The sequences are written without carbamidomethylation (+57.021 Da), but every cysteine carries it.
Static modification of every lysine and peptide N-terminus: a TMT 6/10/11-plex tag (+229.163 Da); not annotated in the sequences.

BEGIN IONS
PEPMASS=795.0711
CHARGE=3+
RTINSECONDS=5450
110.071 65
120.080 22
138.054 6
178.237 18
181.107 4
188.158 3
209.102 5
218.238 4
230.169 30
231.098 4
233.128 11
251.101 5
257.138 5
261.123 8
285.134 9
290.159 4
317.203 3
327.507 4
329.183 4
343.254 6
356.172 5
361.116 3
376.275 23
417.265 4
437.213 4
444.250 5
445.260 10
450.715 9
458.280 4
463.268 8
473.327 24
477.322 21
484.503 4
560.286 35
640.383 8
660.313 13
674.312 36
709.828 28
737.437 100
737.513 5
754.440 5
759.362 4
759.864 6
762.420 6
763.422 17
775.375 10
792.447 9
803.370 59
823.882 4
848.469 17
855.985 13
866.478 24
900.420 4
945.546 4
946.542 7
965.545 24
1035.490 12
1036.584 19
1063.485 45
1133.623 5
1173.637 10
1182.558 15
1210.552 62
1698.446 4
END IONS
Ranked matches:
#1 SQN[Deamidated]GGEPYFHAVEPYTK (prob. 0.99)
Modifications: deamidation on N3 | Calculated mass: 2382.1898 Da | Explained intensity: 79% | Backbone bonds with an ion: 14 of 16 | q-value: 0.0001 | Source protein: Signal transducer and activator of transcription (STAT1, A0ABI7ZKF4) | Neutral mass: 2382.191 Da | Order not shown by the fragments: G4-E6
Assignments:
737.437 y4+
110.071 imm. H
1210.552 b9+
803.370 b6+
1063.485 b8+
674.312 b10++
560.286 b3+
230.169 cleaved tag
709.828 b11++
866.478 y5+
965.545 y6+
376.275 y1+
120.080 imm. F
477.322 y2+
1036.584 y7+
848.469 y5-H2O+
1182.558 a9+
1035.490 a8+
233.128 int. PY-CO
775.375 a6+
445.260 b2+
1173.637 y8+
285.134 int. FH
640.383 y3+
261.123 int. PY
759.864 b12++ isotope
356.172 int. FHA
257.138 int. FH-CO
209.102 int. HA
437.213 int. HAVE
900.420 b7+
823.882 b13++
181.107 int. HA-CO
759.362 b12++
417.265 a2+
317.203 b1+

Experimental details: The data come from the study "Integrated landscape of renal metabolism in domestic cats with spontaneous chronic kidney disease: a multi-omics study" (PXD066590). Sample origin: Felis catus. Experimental condition: material: kidney cortex. The peptides come from proteins digested with trypsin. The instrument used was Orbitrap Fusion Lumos.